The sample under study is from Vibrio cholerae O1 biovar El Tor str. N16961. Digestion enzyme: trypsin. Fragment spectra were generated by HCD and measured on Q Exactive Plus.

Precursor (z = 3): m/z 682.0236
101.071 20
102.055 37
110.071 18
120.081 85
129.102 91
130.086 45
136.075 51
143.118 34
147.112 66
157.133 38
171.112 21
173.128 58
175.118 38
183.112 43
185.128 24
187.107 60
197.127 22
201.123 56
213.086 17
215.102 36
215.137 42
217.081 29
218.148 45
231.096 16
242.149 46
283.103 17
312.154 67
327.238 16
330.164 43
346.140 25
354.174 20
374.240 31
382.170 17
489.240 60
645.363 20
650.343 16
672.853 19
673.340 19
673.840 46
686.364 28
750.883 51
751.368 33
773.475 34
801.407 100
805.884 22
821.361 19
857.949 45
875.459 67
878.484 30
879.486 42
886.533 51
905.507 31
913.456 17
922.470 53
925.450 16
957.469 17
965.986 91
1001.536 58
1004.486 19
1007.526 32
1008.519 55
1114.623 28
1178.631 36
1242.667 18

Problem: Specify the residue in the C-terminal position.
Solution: K = lysine.

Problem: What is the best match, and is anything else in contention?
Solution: ISELTEEQIDQLRDGVAK 0.99

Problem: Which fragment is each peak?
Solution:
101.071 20 immonium Q
102.055 37 immonium E
110.071 18 ?
120.081 85 ?
129.102 91 y1-H2O
130.086 45 y1-NH3
136.075 51 ?
143.118 34 int VA-CO
147.112 66 y1
157.133 38 ?
171.112 21 int VA
173.128 58 a2
175.118 38 ?
183.112 43 b2-H2O
185.128 24 ?
187.107 60 ?
197.127 22 int LT-H2O
201.123 56 b2
213.086 17 int TE-H2O
215.102 36 ?
215.137 42 int LT
217.081 29 int SE
218.148 45 y2
231.096 16 int TE
242.149 46 int QI
283.103 17 ?
312.154 67 b3-H2O
327.238 16 ?
330.164 43 b3
346.140 25 ?
354.174 20 ?
374.240 31 y4
382.170 17 ?
489.240 60 ?
645.363 20 y6
650.343 16 ?
672.853 19 ?
673.340 19 b6
673.840 46 ?
686.364 28 y12 2+
750.883 51 y13 2+
751.368 33 ?
773.475 34 ?
801.407 100 y14 2+
805.884 22 ?
821.361 19 ?
857.949 45 y15 2+
875.459 67 ?
878.484 30 ?
879.486 42 ?
886.533 51 ?
905.507 31 ?
913.456 17 y16-H2O 2+
922.470 53 y16 2+
925.450 16 ?
957.469 17 y17-NH3 2+
965.986 91 y17 2+
1001.536 58 y9
1004.486 19 ?
1007.526 32 ?
1008.519 55 ?
1114.623 28 y10
1178.631 36 ?
1242.667 18 y11

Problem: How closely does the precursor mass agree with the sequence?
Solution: Against the calculated m/z of 682.0234, the error is +0.3 ppm.

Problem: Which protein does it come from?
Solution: Small ribosomal subunit protein uS13 (rpsM, Q9KP05), residues 45 to 62.

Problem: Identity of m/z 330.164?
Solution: Peak m/z 330.164 -> b3: the first 3 residues (ISE), charge 1+.

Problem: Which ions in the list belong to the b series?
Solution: b2, b3 and b6.